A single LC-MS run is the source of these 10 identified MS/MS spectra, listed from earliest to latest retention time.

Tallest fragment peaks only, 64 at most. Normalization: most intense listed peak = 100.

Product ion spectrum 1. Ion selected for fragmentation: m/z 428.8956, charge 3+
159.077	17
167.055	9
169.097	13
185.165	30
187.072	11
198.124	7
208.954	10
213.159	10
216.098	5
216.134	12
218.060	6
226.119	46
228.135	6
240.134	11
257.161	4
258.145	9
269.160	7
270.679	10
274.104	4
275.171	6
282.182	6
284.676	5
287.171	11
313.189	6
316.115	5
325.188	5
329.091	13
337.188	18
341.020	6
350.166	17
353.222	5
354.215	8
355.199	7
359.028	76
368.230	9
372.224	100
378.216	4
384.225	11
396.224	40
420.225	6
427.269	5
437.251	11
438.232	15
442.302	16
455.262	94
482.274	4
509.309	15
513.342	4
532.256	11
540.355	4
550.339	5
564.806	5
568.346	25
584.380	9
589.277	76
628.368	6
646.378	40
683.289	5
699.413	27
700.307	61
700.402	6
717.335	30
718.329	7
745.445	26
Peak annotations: 275.171 y2 +QK; 372.224 y3 +P; 532.256 y4 +C[+57.0215]; 589.277 y5 +G; 717.335 y6 +Q; 216.134 b2 +SK; 287.171 b3 +A; 384.225 b4 +P; 455.262 b5 +A; 228.135 b5 2+; 568.346 b6 +L; 284.676 b6 2+; 257.161 y2-H2O; 258.145 y2-NH3; 354.215 y3-H2O; 355.199 y3-NH3; 700.307 y6-NH3; 198.124 b2-H2O; 269.160 b3-H2O; 437.251 b5-H2O; 438.232 b5-NH3; 550.339 b6-H2O; 427.269 a5; 169.097 internal AP; 218.060 internal GC[+57.0215]; 226.119 internal PQ; 240.134 internal APA; 282.182 internal PAL; 313.189 internal ALQ; 368.230 internal KAPA
Proposed sequence: SKAPALQGC[+57.0215]PQK (very high, 99%)
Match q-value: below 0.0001
Protein match: Small ribosomal subunit protein uS12 (rpsL1, O70089)
Organism: Aquifex aeolicus

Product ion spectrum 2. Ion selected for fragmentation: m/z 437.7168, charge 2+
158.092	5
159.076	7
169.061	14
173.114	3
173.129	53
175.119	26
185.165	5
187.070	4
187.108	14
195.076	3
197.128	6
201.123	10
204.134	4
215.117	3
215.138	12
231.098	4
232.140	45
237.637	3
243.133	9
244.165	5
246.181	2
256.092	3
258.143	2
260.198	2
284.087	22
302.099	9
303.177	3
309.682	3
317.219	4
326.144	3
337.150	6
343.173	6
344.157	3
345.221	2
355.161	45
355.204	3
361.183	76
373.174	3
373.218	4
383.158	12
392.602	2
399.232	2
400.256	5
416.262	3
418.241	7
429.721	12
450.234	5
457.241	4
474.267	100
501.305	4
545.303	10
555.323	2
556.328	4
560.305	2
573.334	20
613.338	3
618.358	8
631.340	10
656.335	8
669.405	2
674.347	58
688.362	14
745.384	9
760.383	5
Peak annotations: 175.119 y1 +R; 232.140 y2 +G; 361.183 y3 +E; 474.267 y4 +I; 237.637 y4 2+; 573.334 y5 +V; 688.362 y6 +D; 745.384 y7 +G; 187.070 b2 +EG; 302.099 b3 +D; 158.092 y1-NH3; 215.117 y2-NH3; 343.173 y3-H2O; 344.157 y3-NH3; 457.241 y4-NH3; 555.323 y5-H2O; 169.061 b2-H2O; 284.087 b3-H2O; 383.158 b4-H2O; 159.076 a2; 215.138 internal IE-CO; 243.133 internal IE
Proposed sequence: EGDVIEGR (very high, 99%)
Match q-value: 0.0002
Protein match: Small ribosomal subunit protein bS1 (rpsA, O67462)
Organism: Aquifex aeolicus

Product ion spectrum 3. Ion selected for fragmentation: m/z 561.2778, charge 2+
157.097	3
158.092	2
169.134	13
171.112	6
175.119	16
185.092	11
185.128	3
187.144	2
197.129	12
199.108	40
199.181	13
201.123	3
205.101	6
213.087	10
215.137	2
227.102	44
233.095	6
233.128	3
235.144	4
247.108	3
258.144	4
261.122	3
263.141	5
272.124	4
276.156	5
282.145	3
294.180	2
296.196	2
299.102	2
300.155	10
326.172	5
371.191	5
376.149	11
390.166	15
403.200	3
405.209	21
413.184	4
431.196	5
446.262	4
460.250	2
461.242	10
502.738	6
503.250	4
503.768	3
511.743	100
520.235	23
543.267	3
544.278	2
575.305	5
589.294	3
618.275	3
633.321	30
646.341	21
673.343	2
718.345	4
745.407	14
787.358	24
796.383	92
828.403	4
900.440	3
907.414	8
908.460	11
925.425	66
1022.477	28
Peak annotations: 175.119 y1 +R; 405.209 y3 +TE; 520.235 y4 +D; 633.321 y5 +L; 796.383 y6 +Y; 925.425 y7 +E; 1022.477 y8 +P; 511.743 y8 2+; 197.129 b2 +VP; 326.172 b3 +E; 158.092 y1-NH3; 907.414 y7-H2O; 502.738 y8-H2O 2+; 169.134 a2; 199.108 internal PE-CO; 227.102 internal PE; 390.166 internal PEY; 503.250 internal PEYL; 618.275 internal PEYLD
Proposed sequence: VPEYLDTER (very high, 99%)
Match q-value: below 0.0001
Protein match: Uncharacterized protein aq_1534 (aq_1534, O67492)
Organism: Aquifex aeolicus

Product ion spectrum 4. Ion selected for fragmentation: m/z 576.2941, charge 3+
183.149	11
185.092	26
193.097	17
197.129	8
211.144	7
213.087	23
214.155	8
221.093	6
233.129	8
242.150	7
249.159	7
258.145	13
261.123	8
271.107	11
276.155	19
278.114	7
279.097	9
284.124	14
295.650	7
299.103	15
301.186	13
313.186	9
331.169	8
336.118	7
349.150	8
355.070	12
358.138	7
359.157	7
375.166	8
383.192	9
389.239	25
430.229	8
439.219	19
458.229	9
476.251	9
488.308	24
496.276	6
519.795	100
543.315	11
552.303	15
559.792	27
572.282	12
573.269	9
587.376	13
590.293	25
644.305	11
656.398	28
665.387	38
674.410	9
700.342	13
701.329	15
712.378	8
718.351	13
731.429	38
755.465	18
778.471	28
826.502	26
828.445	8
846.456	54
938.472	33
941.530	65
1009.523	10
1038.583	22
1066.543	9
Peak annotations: 276.155 y2 +EK; 389.239 y3 +L; 488.308 y4 +V; 587.376 y5 +V; 674.410 y6 +S; 731.429 y7 +G; 846.456 y8 +D; 1009.523 y9 +Y; 1066.543 y10 +G; 242.150 b2 +QI; 313.186 b3 +A; 476.251 b4 +Y; 590.293 b5 +N; 718.351 b7 +AG; 258.145 y2-H2O; 656.398 y6-H2O; 828.445 y8-H2O; 572.282 b5-H2O; 573.269 b5-NH3; 644.305 b6-NH3; 700.342 b7-H2O; 701.329 b7-NH3; 214.155 a2; 336.118 internal GYD; 349.150 internal AYN; 359.157 internal DGSV
Proposed sequence: QIAYNAGYDGSVVLEK (very high, 99%)
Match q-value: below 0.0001
Protein match: Chaperonin GroEL (groEL, O67943)
Organism: Aquifex aeolicus

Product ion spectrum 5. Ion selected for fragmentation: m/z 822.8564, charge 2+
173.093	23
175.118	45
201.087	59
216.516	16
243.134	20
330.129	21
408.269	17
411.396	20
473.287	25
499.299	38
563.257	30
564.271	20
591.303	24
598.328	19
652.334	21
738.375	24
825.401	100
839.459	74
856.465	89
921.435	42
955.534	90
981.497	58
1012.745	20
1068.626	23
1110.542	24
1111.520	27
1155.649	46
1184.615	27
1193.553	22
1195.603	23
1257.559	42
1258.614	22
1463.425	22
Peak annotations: 591.303 y5; 738.375 y6 +F; 825.401 y7 +S; 981.497 y9 +GV; 1110.542 y10 +E; 1257.559 y11 +M[+15.9949]
Proposed sequence: DGSQM[+15.9949]EGVSFSLEDK (high, 90%)
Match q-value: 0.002
Protein match: (R)-citramalate synthase (cimA, O66682)
Organism: Aquifex aeolicus

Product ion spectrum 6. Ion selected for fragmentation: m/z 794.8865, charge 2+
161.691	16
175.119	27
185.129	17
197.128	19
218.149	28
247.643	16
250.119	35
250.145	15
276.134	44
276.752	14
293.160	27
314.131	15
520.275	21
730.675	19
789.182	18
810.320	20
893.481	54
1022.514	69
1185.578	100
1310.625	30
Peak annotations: 218.149 y2 +AK; 1022.514 y9; 1185.578 y10 +Y; 276.134 b3 +AGF; 185.129 internal LA
Proposed sequence: AGFQYEGQTEFLAK (high, 90%)
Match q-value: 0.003
Protein match: 4-hydroxythreonine-4-phosphate dehydrogenase (pdxA, O67019)
Organism: Aquifex aeolicus

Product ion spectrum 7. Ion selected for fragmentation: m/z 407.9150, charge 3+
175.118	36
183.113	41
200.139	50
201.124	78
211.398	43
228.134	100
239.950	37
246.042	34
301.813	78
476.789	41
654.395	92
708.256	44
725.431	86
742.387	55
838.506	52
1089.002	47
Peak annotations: 654.395 y6; 725.431 y7 +A; 838.506 y8 +L; 476.789 y9 2+ +N
Proposed sequence: GVINLAHSLGLK (high, 90%)
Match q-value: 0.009
Protein match: Uncharacterized protein (aq_1151, O67220)
Organism: Aquifex aeolicus

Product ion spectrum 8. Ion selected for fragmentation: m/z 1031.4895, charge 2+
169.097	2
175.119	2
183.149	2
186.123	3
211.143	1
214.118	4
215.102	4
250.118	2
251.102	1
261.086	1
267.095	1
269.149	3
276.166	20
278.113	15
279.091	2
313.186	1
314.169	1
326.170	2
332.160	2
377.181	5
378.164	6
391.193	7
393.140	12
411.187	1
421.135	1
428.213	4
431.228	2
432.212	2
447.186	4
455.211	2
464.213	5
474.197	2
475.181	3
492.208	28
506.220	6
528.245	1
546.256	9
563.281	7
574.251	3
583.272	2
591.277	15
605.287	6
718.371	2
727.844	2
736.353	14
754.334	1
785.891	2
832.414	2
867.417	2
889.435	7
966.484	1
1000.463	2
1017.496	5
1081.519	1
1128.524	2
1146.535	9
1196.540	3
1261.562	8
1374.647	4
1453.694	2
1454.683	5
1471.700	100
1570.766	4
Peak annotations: 175.119 y1 +R; 276.166 y2 +T; 391.193 y3 +D; 506.220 y4 +D; 605.287 y5 +V; 718.371 y6 +I; 832.414 y7 +N; 889.435 y8 +G; 1017.496 y9 +Q; 1146.535 y10 +E; 1261.562 y11 +D; 1374.647 y12 +L; 1471.700 y13 +P; 736.353 y13 2+; 1570.766 y14 +V; 785.891 y14 2+; 215.102 b2 +VD; 378.164 b3 +Y; 492.208 b4 +N; 591.277 b5 +V; 1000.463 y9-NH3; 1128.524 y10-H2O; 1453.694 y13-H2O; 1454.683 y13-NH3; 727.844 y13-NH3 2+; 474.197 b4-H2O; 475.181 b4-NH3; 574.251 b5-NH3; 464.213 a4; 563.281 a5; 183.149 internal PL-CO; 186.123 internal NV-CO; 211.143 internal PL; 214.118 internal NV; 250.118 internal YN-CO; 278.113 internal YN; 326.170 internal PLD; 377.181 internal YNV; 393.140 internal DYN; 455.211 internal PLDE; 583.272 internal PLDEQ
Proposed sequence: VDYNVPLDEQGNIVDDTR (very high, 99%)
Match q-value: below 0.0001
Protein match: Phosphoglycerate kinase (pgk, O66519)
Organism: Aquifex aeolicus

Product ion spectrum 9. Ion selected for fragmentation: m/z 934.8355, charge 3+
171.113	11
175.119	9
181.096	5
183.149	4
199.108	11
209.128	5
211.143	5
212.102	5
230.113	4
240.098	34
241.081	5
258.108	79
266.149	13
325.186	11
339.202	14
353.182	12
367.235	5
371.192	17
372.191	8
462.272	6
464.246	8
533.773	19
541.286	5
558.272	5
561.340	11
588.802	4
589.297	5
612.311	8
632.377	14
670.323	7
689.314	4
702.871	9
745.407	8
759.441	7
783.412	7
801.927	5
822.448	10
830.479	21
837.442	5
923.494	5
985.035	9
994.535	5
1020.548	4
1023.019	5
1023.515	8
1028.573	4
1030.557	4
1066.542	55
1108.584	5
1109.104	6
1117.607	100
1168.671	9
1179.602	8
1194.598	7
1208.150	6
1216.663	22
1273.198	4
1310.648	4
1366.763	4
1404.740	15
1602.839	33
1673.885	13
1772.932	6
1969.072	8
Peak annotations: 175.119 y1 +R; 541.286 y4 +QTH; 670.323 y5 +E; 783.412 y6 +I; 1066.542 y8 +PW; 533.773 y8 2+; 1194.598 y9 +Q; 1404.740 y11 +PL; 702.871 y11 2+; 1602.839 y13 +PT; 801.927 y13 2+; 1673.885 y14 +A; 837.442 y14 2+; 1772.932 y15 +V; 1969.072 y17 +PV; 985.035 y17 2+; 1020.548 y18 2+ +A; 1117.607 y20 2+ +PP; 1216.663 y22 2+ +PT; 1273.198 y23 2+ +I; 258.108 b2 +EQ; 371.192 b3 +I; 1030.557 b10; 588.802 y9-H2O 2+; 589.297 y9-NH3 2+; 1109.104 y20-NH3 2+; 1208.150 y22-NH3 2+; 240.098 b2-H2O; 241.081 b2-NH3; 353.182 b3-H2O; 230.113 a2; 171.113 internal VA; 181.096 internal PT-H2O; 183.149 internal IP-CO; 199.108 internal PT; 211.143 internal IP; 266.149 internal PPA; 339.202 internal QIP; 367.235 internal APVV; 462.272 internal PPAPV; 561.340 internal PPAPVV
Proposed sequence: EQIPTPPAPVVAPTPLQPWIEQTHR (very high, 99%)
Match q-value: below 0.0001
Protein match: Heme O oxygenase (ctaA, O66543)
Organism: Aquifex aeolicus

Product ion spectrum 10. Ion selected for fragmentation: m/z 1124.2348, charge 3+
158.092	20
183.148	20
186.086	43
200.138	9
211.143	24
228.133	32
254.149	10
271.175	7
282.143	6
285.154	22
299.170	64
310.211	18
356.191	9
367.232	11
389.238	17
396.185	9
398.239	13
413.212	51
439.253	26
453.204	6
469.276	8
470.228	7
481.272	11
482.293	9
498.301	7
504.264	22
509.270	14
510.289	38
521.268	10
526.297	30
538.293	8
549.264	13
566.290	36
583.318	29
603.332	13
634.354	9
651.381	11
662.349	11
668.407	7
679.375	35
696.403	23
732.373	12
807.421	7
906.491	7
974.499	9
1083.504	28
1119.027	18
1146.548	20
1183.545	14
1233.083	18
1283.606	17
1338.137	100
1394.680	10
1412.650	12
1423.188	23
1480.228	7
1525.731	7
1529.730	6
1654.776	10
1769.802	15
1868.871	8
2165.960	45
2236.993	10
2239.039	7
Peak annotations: 389.238 y3 +LEK; 504.264 y4 +D; 603.332 y5 +V; 732.373 y6 +E; 974.499 y8 +EI; 1146.548 y10 +GD; 1283.606 y11 +H; 1412.650 y12 +E; 1525.731 y13 +I; 1654.776 y14 +E; 1769.802 y15 +D; 1868.871 y16 +V; 1083.504 y19 2+ +PEA; 1119.027 y20 2+ +A; 1183.545 y21 2+ +E; 1233.083 y22 2+ +V; 1338.137 y24 2+ +PI; 1394.680 y25 2+ +L; 1423.188 y26 2+ +G; 186.086 b2 +NA; 299.170 b3 +I; 413.212 b4 +N; 526.297 b5 +I; 583.318 b6 +G; 696.403 b7 +L; 282.143 b3-NH3; 396.185 b4-NH3; 509.270 b5-NH3; 566.290 b6-NH3; 679.375 b7-NH3; 158.092 a2; 271.175 a3; 498.301 a5; 668.407 a7; 183.148 internal LP-CO; 200.138 internal IN-CO; 211.143 internal LP; 228.133 internal IN; 285.154 internal NIG; 310.211 internal PIV; 398.239 internal INIG; 439.253 internal PIVE; 510.289 internal PIVEA
Proposed sequence: NAINIGLPIVEAPEAVDEIEHGDEIEVDLEK (very high, 99%)
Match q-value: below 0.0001
Protein match: 3-isopropylmalate dehydratase small subunit (leuD, O67399)
Organism: Aquifex aeolicus

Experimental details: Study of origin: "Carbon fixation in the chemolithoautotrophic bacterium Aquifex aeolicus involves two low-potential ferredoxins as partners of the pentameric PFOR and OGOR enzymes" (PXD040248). The sample originates from Aquifex aeolicus. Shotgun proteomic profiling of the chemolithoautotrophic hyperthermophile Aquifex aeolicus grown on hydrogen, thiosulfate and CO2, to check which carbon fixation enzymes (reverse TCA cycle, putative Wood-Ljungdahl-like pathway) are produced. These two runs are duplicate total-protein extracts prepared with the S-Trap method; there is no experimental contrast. Sample details: strain: VF5; material: cells; medium: SME mineral medium with thiosulfate under H2/CO2; time: late exponential phase; extract: total protein extract (5% SDS), S-Trap digestion. Proteolysis was carried out with trypsin. Fragment spectra were generated by HCD and measured on Q Exactive.